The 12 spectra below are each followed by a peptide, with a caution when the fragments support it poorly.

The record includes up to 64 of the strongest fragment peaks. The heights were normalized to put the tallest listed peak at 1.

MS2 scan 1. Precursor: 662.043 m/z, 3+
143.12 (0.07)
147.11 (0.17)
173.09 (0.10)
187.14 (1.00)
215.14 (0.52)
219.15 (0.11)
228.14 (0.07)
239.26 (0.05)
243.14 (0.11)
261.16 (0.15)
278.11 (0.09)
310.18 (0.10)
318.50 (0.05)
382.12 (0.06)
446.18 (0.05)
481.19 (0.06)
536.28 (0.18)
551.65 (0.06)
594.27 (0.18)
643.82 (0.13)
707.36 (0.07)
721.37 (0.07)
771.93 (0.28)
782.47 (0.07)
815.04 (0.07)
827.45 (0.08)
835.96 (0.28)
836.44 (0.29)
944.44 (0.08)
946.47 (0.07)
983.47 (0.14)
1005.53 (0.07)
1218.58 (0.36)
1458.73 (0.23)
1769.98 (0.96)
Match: TLVQNWNRPILIFQGGK - high
Chemical formula: C92H146N26O23; Intensity explained: 57%; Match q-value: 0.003; Residues the ladder does not order: T1-L2, N5-I12, F13-Q14
Identified fragments:
143.12 (0.07) [?]
147.11 (0.17) [y1]
173.09 (0.10) [?]
187.14 (1.00) [a2]
215.14 (0.52) [b2]
219.15 (0.11) [?]
228.14 (0.07) [internal VQ]
239.26 (0.05) [?]
243.14 (0.11) [?]
261.16 (0.15) [y3]
278.11 (0.09) [?]
310.18 (0.10) [?]
318.50 (0.05) [?]
382.12 (0.06) [?]
446.18 (0.05) [?]
481.19 (0.06) [?]
536.28 (0.18) [y5]
551.65 (0.06) [?]
594.27 (0.18) [?]
643.82 (0.13) [?]
707.36 (0.07) [?]
721.37 (0.07) [?]
771.93 (0.28) [y13(2+)]
782.47 (0.07) [?]
815.04 (0.07) [?]
827.45 (0.08) [y14-NH3(2+)]
835.96 (0.28) [y14(2+)]
836.44 (0.29) [?]
944.44 (0.08) [?]
946.47 (0.07) [?]
983.47 (0.14) [?]
1005.53 (0.07) [?]
1218.58 (0.36) [?]
1458.73 (0.23) [?]
1769.98 (0.96) [y15]

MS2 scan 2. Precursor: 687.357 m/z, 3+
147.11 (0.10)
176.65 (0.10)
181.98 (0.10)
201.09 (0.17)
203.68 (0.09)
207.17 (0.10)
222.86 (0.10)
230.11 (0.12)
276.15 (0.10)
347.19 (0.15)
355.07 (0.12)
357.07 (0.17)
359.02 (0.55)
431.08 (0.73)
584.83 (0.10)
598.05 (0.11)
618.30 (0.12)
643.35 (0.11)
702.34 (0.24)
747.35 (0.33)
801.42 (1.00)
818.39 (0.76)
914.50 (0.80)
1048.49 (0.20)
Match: (fo)-SFDKPVVIVTQAEAEAAEK - moderate; else S(fo)FDKPVVIVTQAEAEAAEK - very low
Identified fragments, assuming the first:
147.11 (0.10) [y1]
176.65 (0.10) [?]
181.98 (0.10) [?]
201.09 (0.17) [internal AE]
203.68 (0.09) [?]
207.17 (0.10) [?]
222.86 (0.10) [?]
230.11 (0.12) [internal TQ]
276.15 (0.10) [y2]
347.19 (0.15) [y3]
355.07 (0.12) [?]
357.07 (0.17) [?]
359.02 (0.55) [?]
431.08 (0.73) [?]
584.83 (0.10) [?]
598.05 (0.11) [?]
618.30 (0.12) [y6]
643.35 (0.11) [?]
702.34 (0.24) [b6]
747.35 (0.33) [y7]
801.42 (1.00) [b7]
818.39 (0.76) [y8]
914.50 (0.80) [b8]
1048.49 (0.20) [?]

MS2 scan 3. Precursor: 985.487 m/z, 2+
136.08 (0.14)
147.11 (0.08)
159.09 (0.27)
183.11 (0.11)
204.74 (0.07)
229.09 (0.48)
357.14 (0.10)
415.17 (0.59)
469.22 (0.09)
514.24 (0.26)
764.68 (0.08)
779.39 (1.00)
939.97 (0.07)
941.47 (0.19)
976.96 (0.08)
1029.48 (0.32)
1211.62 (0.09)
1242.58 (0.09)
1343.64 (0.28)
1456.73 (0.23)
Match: (cam)-GNWVLTNVSYPGSDYIK - moderate
Identified fragments:
136.08 (0.14) [imm. Y]
147.11 (0.08) [y1]
159.09 (0.27) [imm. W]
183.11 (0.11) [?]
204.74 (0.07) [?]
229.09 (0.48) [b2]
357.14 (0.10) [internal PGSD]
415.17 (0.59) [b3]
469.22 (0.09) [?]
514.24 (0.26) [b4]
764.68 (0.08) [?]
779.39 (1.00) [y7]
939.97 (0.07) [?]
941.47 (0.19) [b8]
976.96 (0.08) [precursor-NH3(2+)]
1029.48 (0.32) [y9]
1211.62 (0.09) [?]
1242.58 (0.09) [y11]
1343.64 (0.28) [y12]
1456.73 (0.23) [y13]

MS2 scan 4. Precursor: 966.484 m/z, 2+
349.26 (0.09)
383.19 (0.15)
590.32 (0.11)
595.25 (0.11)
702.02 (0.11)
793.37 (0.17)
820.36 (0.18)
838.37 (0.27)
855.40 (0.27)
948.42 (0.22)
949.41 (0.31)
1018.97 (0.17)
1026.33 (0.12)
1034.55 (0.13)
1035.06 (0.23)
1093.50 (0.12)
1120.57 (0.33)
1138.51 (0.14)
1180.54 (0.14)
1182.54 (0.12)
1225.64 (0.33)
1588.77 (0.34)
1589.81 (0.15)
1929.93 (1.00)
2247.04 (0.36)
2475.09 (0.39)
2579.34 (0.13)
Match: KLTPVDPSDPNSYVVGDK picked at isotope +1 - low; else KLTPVDPSDPN(deam)SYVVGDK - very low
Identified fragments, assuming the first:
349.26 (0.09) [?]
383.19 (0.15) [?]
590.32 (0.11) [?]
595.25 (0.11) [?]
702.02 (0.11) [?]
793.37 (0.17) [?]
820.36 (0.18) [?]
838.37 (0.27) [?]
855.40 (0.27) [?]
948.42 (0.22) [?]
949.41 (0.31) [?]
1018.97 (0.17) [?]
1026.33 (0.12) [?]
1034.55 (0.13) [?]
1035.06 (0.23) [?]
1093.50 (0.12) [y10]
1120.57 (0.33) [?]
1138.51 (0.14) [?]
1180.54 (0.14) [y11]
1182.54 (0.12) [?]
1225.64 (0.33) [?]
1588.77 (0.34) [y15]
1589.81 (0.15) [?]
1929.93 (1.00) [?]
2247.04 (0.36) [?]
2475.09 (0.39) [?]
2579.34 (0.13) [?]

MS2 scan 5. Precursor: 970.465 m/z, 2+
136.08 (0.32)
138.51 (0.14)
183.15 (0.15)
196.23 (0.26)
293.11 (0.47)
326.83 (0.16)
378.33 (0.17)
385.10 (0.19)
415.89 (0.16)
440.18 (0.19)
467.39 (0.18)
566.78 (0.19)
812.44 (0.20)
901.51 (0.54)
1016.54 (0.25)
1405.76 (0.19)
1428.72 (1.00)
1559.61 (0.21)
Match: YEFAPWEDPTITSINR picked at isotope +1 - high
Chemical formula: C89H127N21O28; Intensity explained: 56%; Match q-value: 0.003; Residues the ladder does not order: Y1-E2, P5-E7, P9-R16
Identified fragments:
136.08 (0.32) [imm. Y]
138.51 (0.14) [?]
183.15 (0.15) [?]
196.23 (0.26) [?]
293.11 (0.47) [b2]
326.83 (0.16) [?]
378.33 (0.17) [?]
385.10 (0.19) [?]
415.89 (0.16) [?]
440.18 (0.19) [b3]
467.39 (0.18) [?]
566.78 (0.19) [?]
812.44 (0.20) [?]
901.51 (0.54) [y8]
1016.54 (0.25) [y9]
1405.76 (0.19) [?]
1428.72 (1.00) [y12]
1559.61 (0.21) [?]

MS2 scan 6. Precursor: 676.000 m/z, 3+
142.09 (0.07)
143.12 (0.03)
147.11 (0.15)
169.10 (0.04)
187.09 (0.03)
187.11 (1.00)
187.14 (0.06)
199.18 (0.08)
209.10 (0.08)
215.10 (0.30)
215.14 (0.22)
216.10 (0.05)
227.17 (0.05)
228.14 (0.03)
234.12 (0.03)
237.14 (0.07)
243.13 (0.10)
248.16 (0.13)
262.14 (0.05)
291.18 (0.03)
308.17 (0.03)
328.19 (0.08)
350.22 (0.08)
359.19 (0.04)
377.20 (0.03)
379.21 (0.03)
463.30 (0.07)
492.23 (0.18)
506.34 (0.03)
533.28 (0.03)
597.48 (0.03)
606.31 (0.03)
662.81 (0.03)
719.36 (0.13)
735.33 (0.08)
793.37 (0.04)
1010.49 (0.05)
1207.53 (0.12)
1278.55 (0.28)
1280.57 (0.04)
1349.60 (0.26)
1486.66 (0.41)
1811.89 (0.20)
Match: DVLIVHAAGND(-h2o)GYNIDETK - moderate
Identified fragments:
142.09 (0.07) [?]
143.12 (0.03) [?]
147.11 (0.15) [y1]
169.10 (0.04) [?]
187.09 (0.03) [?]
187.11 (1.00) [a2]
187.14 (0.06) [?]
199.18 (0.08) [internal LI-CO]
209.10 (0.08) [internal HA]
215.10 (0.30) [b2]
215.14 (0.22) [?]
216.10 (0.05) [?]
227.17 (0.05) [internal LI]
228.14 (0.03) [?]
234.12 (0.03) [?]
237.14 (0.07) [internal VH]
243.13 (0.10) [?]
248.16 (0.13) [y2]
262.14 (0.05) [?]
291.18 (0.03) [?]
308.17 (0.03) [internal VHA]
328.19 (0.08) [b3]
350.22 (0.08) [internal IVH]
359.19 (0.04) [y3-H2O]
377.20 (0.03) [y3]
379.21 (0.03) [?]
463.30 (0.07) [internal LIVH]
492.23 (0.18) [y4]
506.34 (0.03) [?]
533.28 (0.03) [?]
597.48 (0.03) [?]
606.31 (0.03) [?]
662.81 (0.03) [?]
719.36 (0.13) [y6]
735.33 (0.08) [y14-NH3(2+)]
793.37 (0.04) [y15(2+)]
1010.49 (0.05) [?]
1207.53 (0.12) [y11]
1278.55 (0.28) [y12]
1280.57 (0.04) [?]
1349.60 (0.26) [y13]
1486.66 (0.41) [y14]
1811.89 (0.20) [y17]

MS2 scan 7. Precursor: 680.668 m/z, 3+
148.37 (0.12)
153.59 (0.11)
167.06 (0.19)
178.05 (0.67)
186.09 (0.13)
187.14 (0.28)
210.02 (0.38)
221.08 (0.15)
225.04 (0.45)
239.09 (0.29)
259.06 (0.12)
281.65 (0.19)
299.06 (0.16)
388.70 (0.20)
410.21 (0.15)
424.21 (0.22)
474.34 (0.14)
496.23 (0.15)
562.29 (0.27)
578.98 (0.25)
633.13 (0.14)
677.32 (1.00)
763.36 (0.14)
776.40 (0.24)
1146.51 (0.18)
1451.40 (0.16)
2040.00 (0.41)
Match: KYEAEAATVTEAVN(deam)GDRSK - high
Chemical formula: C85H138N24O34; Intensity explained: 33%; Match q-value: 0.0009; Residues the ladder does not order: K1-A7, T8-E11, G15-K19
Identified fragments:
148.37 (0.12) [?]
153.59 (0.11) [?]
167.06 (0.19) [?]
178.05 (0.67) [?]
186.09 (0.13) [?]
187.14 (0.28) [?]
210.02 (0.38) [?]
221.08 (0.15) [?]
225.04 (0.45) [?]
239.09 (0.29) [?]
259.06 (0.12) [?]
281.65 (0.19) [y5(2+)]
299.06 (0.16) [?]
388.70 (0.20) [y7(2+)]
410.21 (0.15) [?]
424.21 (0.22) [y8(2+)]
474.34 (0.14) [?]
496.23 (0.15) [?]
562.29 (0.27) [y5]
578.98 (0.25) [?]
633.13 (0.14) [?]
677.32 (1.00) [y6]
763.36 (0.14) [b7]
776.40 (0.24) [y7]
1146.51 (0.18) [?]
1451.40 (0.16) [?]
2040.00 (0.41) [?]

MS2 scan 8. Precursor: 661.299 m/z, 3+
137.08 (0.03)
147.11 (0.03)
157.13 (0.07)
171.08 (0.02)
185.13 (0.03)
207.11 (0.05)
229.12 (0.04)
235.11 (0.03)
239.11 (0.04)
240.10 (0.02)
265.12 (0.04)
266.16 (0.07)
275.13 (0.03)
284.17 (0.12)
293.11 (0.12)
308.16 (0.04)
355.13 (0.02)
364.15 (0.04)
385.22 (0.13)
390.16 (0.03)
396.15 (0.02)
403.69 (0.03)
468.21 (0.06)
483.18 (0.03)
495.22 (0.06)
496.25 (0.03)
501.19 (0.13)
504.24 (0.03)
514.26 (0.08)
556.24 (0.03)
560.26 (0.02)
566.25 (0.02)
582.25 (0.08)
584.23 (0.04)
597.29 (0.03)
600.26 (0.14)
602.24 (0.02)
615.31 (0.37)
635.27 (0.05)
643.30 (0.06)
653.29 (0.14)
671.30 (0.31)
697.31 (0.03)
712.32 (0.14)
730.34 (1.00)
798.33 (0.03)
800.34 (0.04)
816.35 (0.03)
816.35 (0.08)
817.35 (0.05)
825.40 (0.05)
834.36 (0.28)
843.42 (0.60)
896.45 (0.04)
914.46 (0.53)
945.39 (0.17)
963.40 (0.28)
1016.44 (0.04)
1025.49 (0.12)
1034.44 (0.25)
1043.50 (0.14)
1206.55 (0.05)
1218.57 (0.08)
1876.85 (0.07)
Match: unassigned

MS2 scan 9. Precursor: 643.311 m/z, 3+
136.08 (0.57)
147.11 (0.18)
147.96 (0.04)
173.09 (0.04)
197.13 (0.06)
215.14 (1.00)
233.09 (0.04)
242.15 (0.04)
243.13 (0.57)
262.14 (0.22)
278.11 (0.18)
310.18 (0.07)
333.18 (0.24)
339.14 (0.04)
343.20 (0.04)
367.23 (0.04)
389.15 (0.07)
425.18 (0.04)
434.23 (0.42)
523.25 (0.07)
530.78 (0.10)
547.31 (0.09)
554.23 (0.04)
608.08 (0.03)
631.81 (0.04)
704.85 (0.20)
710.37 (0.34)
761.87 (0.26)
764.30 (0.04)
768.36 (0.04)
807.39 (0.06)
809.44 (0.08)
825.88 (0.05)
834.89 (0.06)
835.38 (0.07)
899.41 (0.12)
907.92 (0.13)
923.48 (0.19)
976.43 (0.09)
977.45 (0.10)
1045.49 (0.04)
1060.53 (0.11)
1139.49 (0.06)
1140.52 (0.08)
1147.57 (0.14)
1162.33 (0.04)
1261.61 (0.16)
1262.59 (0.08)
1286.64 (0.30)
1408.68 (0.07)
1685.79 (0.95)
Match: not identified

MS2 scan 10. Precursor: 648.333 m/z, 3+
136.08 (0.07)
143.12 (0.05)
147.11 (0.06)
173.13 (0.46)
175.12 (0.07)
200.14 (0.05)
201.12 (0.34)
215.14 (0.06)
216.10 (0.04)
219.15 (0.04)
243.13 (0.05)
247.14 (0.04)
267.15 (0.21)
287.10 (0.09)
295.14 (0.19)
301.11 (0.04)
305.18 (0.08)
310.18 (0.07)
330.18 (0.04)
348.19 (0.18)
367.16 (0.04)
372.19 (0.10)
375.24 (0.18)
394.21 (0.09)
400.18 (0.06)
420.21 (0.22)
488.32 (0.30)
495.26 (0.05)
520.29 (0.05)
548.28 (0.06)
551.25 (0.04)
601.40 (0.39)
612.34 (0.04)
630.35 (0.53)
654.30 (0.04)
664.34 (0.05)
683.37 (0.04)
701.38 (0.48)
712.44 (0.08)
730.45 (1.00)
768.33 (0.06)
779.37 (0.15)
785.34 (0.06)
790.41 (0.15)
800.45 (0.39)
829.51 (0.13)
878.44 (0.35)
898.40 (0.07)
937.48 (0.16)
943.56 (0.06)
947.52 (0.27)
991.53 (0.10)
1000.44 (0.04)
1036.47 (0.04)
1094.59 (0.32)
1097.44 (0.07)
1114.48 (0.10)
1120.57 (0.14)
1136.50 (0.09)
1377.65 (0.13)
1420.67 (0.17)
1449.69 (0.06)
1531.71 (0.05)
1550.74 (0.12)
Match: GN(deam)NLGGDGVTNNVEILTVR - moderate; else GNN(deam)LGGDGVTNNVEILTVR - very low
Identified fragments, assuming the first:
136.08 (0.07) [?]
143.12 (0.05) [?]
147.11 (0.06) [?]
173.13 (0.46) [?]
175.12 (0.07) [y1]
200.14 (0.05) [?]
201.12 (0.34) [?]
215.14 (0.06) [?]
216.10 (0.04) [?]
219.15 (0.04) [?]
243.13 (0.05) [?]
247.14 (0.04) [?]
267.15 (0.21) [?]
287.10 (0.09) [b3]
295.14 (0.19) [?]
301.11 (0.04) [?]
305.18 (0.08) [?]
310.18 (0.07) [?]
330.18 (0.04) [?]
348.19 (0.18) [?]
367.16 (0.04) [?]
372.19 (0.10) [a4]
375.24 (0.18) [y3]
394.21 (0.09) [?]
400.18 (0.06) [b4]
420.21 (0.22) [?]
488.32 (0.30) [y4]
495.26 (0.05) [?]
520.29 (0.05) [?]
548.28 (0.06) [?]
551.25 (0.04) [?]
601.40 (0.39) [y5]
612.34 (0.04) [?]
630.35 (0.53) [?]
654.30 (0.04) [?]
664.34 (0.05) [?]
683.37 (0.04) [?]
701.38 (0.48) [?]
712.44 (0.08) [y6-H2O]
730.45 (1.00) [y6]
768.33 (0.06) [?]
779.37 (0.15) [?]
785.34 (0.06) [b9]
790.41 (0.15) [?]
800.45 (0.39) [?]
829.51 (0.13) [y7]
878.44 (0.35) [?]
898.40 (0.07) [?]
937.48 (0.16) [?]
943.56 (0.06) [y8]
947.52 (0.27) [?]
991.53 (0.10) [?]
1000.44 (0.04) [b11]
1036.47 (0.04) [?]
1094.59 (0.32) [?]
1097.44 (0.07) [b12-NH3]
1114.48 (0.10) [b12]
1120.57 (0.14) [?]
1136.50 (0.09) [?]
1377.65 (0.13) [?]
1420.67 (0.17) [?]
1449.69 (0.06) [?]
1531.71 (0.05) [?]
1550.74 (0.12) [b16-H2O]

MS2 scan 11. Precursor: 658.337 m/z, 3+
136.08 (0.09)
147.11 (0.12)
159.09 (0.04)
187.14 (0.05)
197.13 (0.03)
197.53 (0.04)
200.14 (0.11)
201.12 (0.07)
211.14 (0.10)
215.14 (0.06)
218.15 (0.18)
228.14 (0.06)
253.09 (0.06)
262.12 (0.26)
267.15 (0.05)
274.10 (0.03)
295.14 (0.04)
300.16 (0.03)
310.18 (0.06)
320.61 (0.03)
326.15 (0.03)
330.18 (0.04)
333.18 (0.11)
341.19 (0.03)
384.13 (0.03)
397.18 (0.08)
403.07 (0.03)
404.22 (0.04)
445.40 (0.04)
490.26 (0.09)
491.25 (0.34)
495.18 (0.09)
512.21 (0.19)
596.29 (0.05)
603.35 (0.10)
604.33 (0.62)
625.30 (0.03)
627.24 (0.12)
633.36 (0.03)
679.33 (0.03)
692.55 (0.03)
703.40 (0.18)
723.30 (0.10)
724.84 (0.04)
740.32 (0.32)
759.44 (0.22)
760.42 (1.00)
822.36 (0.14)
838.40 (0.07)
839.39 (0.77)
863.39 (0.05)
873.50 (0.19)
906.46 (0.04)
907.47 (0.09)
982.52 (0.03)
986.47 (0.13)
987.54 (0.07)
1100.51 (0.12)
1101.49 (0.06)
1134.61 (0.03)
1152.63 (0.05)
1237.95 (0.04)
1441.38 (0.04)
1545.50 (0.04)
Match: DPNNADLVFNLGVLSAN(deam)AK - very high
Chemical formula: C86H137N23O30; Intensity explained: 74%; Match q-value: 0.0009; Residues the ladder does not order: D1-A5
Identified fragments:
136.08 (0.09) [?]
147.11 (0.12) [y1]
159.09 (0.04) [?]
187.14 (0.05) [?]
197.13 (0.03) [?]
197.53 (0.04) [?]
200.14 (0.11) [y2-H2O]
201.12 (0.07) [y2-NH3]
211.14 (0.10) [?]
215.14 (0.06) [?]
218.15 (0.18) [y2]
228.14 (0.06) [internal NL]
253.09 (0.06) [?]
262.12 (0.26) [internal FN]
267.15 (0.05) [?]
274.10 (0.03) [internal SAN(deam)]
295.14 (0.04) [?]
300.16 (0.03) [internal ADL]
310.18 (0.06) [?]
320.61 (0.03) [?]
326.15 (0.03) [?]
330.18 (0.04) [?]
333.18 (0.11) [y3]
341.19 (0.03) [?]
384.13 (0.03) [?]
397.18 (0.08) [internal PNNA]
403.07 (0.03) [?]
404.22 (0.04) [y4]
445.40 (0.04) [?]
490.26 (0.09) [?]
491.25 (0.34) [y5]
495.18 (0.09) [b5-NH3]
512.21 (0.19) [b5]
596.29 (0.05) [?]
603.35 (0.10) [?]
604.33 (0.62) [y6]
625.30 (0.03) [internal PNNADL]
627.24 (0.12) [b6]
633.36 (0.03) [?]
679.33 (0.03) [?]
692.55 (0.03) [?]
703.40 (0.18) [y7]
723.30 (0.10) [b7-NH3]
724.84 (0.04) [?]
740.32 (0.32) [b7]
759.44 (0.22) [?]
760.42 (1.00) [y8]
822.36 (0.14) [b8-NH3]
838.40 (0.07) [?]
839.39 (0.77) [b8]
863.39 (0.05) [?]
873.50 (0.19) [y9]
906.46 (0.04) [?]
907.47 (0.09) [?]
982.52 (0.03) [?]
986.47 (0.13) [b9]
987.54 (0.07) [y10]
1100.51 (0.12) [b10]
1101.49 (0.06) [?]
1134.61 (0.03) [y11]
1152.63 (0.05) [?]
1237.95 (0.04) [?]
1441.38 (0.04) [?]
1545.50 (0.04) [?]

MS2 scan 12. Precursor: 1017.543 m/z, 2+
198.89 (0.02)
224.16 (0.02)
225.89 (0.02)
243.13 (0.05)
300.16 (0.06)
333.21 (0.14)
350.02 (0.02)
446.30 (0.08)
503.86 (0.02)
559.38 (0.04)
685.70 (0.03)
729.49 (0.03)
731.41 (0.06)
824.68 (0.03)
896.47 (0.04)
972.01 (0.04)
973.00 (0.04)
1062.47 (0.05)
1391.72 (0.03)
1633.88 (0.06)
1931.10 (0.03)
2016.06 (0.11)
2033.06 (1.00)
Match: (fo)-TLGTGDFENVKDGLLISVK - moderate
Identified fragments:
198.89 (0.02) [?]
224.16 (0.02) [?]
225.89 (0.02) [?]
243.13 (0.05) [b2]
300.16 (0.06) [b3]
333.21 (0.14) [y3]
350.02 (0.02) [?]
446.30 (0.08) [y4]
503.86 (0.02) [?]
559.38 (0.04) [y5]
685.70 (0.03) [?]
729.49 (0.03) [y7]
731.41 (0.06) [y13(2+)]
824.68 (0.03) [?]
896.47 (0.04) [y17(2+)]
972.01 (0.04) [?]
973.00 (0.04) [?]
1062.47 (0.05) [b10]
1391.72 (0.03) [?]
1633.88 (0.06) [y15]
1931.10 (0.03) [?]
2016.06 (0.11) [?]
2033.06 (1.00) [?]

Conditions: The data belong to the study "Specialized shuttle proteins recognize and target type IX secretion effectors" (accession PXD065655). Sample source (organism): Flavobacterium johnsoniae. Digested with trypsin. Instrument = Q Exactive Plus. Fragments with a clear isotope pattern were recalculated as singly charged ions.